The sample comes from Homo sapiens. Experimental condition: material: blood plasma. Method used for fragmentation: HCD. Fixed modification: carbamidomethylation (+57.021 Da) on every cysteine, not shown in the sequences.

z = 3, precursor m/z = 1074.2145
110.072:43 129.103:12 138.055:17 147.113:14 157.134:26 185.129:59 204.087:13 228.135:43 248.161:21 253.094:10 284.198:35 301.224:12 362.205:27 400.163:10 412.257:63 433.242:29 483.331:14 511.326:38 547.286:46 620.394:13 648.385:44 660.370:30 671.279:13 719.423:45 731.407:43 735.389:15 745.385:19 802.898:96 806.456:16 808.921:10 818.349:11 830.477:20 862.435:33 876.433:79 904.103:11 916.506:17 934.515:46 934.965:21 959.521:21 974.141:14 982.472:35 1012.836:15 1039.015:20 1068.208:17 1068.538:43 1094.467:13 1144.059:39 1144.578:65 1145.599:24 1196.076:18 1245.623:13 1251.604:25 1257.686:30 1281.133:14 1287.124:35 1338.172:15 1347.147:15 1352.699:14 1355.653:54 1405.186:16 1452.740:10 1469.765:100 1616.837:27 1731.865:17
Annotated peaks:
ion	m/z
H immonium	110.072
y1-H2O	129.103
y1	147.113
a2	157.134
b2	185.129
internal VQ	228.135
y2	248.161
internal HD	253.094
b3	284.198
y3	362.205
internal FHD	400.163
b4	412.257
y4	433.242
a5	483.331
b5	511.326
y5	547.286
a6	620.394
b6	648.385
y6	660.370
internal PSSFHD	671.279
b7	719.423
y7	731.407
y14^2	735.389
b14^2	745.385
b15^2	802.898
b8	806.456
y15^2	808.921
y8	830.477
b16^2	876.433
b9-H2O	916.506
b9	934.515
y17^2	934.965
y9	959.521
b18^2	982.472
y28^3	1012.836
b19^2	1039.015
prec-H2O^3	1068.208
prec-NH3^3	1068.538
y21^2	1144.059
b22^2	1196.076
y23^2	1251.604
y12	1257.686
b24^2	1281.133
y24^2	1287.124
y25-NH3^2	1347.147
b13	1352.699
y25^2	1355.653
y26^2	1405.186
y14-NH3	1452.740
y14	1469.765
y15	1616.837
y16	1731.865
Putative IDs:
1. ALVQVHASQPSSFHDFPDLGQEVALNANTK (prob. 99%)
Elemental formula: C142H218N40O46
Monoisotopic mass: 3219.5949 Da
Error: +8.3 ppm
Cleavages seen: 23 of 29
From protein: Apolipoprotein B-100 (APOB, P04114)
Location: 3598-3627
Species: Homo sapiens
Observed mass: 3219.622 Da
Stretches of unproven order: A1-L2, P10-F13, P17-D18, G20-Q21